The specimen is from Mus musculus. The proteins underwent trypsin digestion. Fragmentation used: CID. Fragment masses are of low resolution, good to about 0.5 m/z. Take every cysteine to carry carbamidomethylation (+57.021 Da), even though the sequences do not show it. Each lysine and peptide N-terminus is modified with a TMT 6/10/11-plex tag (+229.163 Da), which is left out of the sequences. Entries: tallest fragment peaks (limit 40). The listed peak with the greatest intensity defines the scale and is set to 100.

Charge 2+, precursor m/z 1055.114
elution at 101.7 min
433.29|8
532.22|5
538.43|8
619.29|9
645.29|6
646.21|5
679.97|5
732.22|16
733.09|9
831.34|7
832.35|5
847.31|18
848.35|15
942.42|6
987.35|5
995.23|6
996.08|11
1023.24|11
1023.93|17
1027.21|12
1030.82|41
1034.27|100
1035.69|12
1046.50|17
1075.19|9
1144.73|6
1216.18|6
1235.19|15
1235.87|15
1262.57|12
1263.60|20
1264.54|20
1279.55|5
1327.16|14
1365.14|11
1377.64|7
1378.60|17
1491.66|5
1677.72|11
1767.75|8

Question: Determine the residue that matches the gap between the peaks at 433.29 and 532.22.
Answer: The spacing of 98.93 matches valine (V), whose residue mass is 99.07.

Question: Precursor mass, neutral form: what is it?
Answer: Using (m/z − 1.00728) × 2, the mass is 2108.213 Da.

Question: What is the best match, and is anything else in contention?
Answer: LFEIDSTSGVVSLVGK
Estimated confidence: 0.99

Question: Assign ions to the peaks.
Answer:
433.29  y2+
532.22  y3+
645.29  y4+
831.34  y6+
987.35  y8+
1262.57  y11+
619.29  b3+
847.31  b5+
1035.69  b7+
732.22  b4+ or y5+

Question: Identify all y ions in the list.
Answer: y2, y3, y4, y6, y8 and y11.